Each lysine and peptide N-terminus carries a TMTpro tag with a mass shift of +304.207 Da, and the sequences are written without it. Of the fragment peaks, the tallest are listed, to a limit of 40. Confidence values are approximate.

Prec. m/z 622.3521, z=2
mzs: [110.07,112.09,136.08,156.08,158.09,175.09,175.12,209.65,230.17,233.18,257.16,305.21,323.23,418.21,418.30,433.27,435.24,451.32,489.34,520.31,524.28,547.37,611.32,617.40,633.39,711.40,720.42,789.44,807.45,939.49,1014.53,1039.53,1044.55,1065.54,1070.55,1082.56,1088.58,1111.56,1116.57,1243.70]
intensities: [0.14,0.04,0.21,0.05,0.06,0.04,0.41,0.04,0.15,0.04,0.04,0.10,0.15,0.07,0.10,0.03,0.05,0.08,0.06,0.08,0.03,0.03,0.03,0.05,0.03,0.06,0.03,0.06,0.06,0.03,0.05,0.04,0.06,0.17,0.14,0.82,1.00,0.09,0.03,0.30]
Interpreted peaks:
y1 +R: 175.12
y4 +SYV: 524.28
y5 +S: 611.32
b2 +TN: 520.31
b3 +I: 633.39
b4 +S: 720.42
b5 +S: 807.45
y1-17: 158.09
y2-17: 257.16
b5-18: 789.44
prec: 1243.70
immonium R-17: 112.09
immonium Y: 136.08
intact tag: 305.21
Leading candidate: TNISSYVR [0.99]
Mods: only the fixed ones
Theoretical neutral mass: 1242.6893 Da
Matched intensity: 30%
Protein: Phosphatidate phosphatase LPIN1 (LPIN1, Q14693)
Protein positions: 834-841
Neutral mass: 1242.690 Da
Stretches of unproven order: T1-N2, Y6-V7

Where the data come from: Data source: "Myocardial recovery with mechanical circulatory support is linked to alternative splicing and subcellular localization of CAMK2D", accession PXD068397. The biological material was derived from Homo sapiens. Digested with trypsin. The mass spectrometer used for acquisition was Q Exactive HF-X. These are deconvoluted peaks, so an ion of higher charge, the precursor included, can appear at its 1+ m/z.